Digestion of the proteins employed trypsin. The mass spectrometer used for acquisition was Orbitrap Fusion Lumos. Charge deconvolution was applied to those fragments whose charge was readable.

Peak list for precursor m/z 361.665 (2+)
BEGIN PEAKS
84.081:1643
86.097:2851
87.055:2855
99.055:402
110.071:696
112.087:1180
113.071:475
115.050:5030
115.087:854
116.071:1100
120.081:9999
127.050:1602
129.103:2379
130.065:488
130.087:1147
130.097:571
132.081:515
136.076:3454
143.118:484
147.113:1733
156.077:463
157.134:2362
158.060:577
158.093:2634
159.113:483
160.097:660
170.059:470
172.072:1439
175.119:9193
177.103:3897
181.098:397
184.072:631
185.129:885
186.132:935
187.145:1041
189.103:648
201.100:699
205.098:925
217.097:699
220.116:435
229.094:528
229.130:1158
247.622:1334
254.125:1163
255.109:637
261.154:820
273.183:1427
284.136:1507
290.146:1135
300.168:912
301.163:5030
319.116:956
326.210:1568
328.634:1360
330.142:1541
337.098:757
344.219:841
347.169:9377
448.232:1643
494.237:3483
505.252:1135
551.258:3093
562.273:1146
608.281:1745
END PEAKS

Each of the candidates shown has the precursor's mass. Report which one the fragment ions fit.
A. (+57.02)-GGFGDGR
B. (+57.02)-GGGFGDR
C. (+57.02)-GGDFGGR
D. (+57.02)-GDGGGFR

Answer: B

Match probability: 90%
Assignments:
87.06: a1
112.09: imm R-NH3
115.05: b1
120.08: imm F
158.09: y1-NH3
172.07: b2
175.12: y1
177.10: internal GF-CO
201.10: a3
205.10: internal GF
229.09: b3
247.62: y4++
290.15: y2
330.14: y3-NH3
347.17: y3
494.24: y4
551.26: y5
608.28: y6